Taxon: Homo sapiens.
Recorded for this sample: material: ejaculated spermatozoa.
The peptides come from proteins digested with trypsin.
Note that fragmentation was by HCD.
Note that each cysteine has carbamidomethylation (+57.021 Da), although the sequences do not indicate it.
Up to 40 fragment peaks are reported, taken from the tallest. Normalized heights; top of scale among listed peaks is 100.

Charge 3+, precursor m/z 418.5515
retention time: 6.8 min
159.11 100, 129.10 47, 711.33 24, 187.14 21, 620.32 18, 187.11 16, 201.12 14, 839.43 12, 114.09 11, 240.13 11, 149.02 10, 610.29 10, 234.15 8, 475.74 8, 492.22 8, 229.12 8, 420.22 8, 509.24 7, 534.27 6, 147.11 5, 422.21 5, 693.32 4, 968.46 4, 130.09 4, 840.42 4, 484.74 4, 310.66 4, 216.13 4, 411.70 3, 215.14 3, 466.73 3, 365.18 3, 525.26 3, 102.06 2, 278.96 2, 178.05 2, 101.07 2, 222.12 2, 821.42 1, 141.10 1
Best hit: SVVEKTTSGMSK - 0.99
Mods: none; Protein: Calcium-binding tyrosine phosphorylation-regulated protein (CABYR, O75952); Organism: Homo sapiens
Peak annotations:
102.06,E immonium
129.10,y1-H2O
130.09,y1-NH3
147.11,y1
159.11,a2
187.11,b2
201.12,internal VE-CO
216.13,y2-H2O
229.12,internal VE
234.15,y2
365.18,y3
411.70,y8-NH3 2+
420.22,y8 2+
422.21,y4
475.74,y9-H2O 2+
484.74,y9 2+
509.24,y5
525.26,y10-H2O 2+
534.27,y10 2+
610.29,y6
693.32,y7-H2O
711.33,y7
821.42,y8-H2O
839.43,y8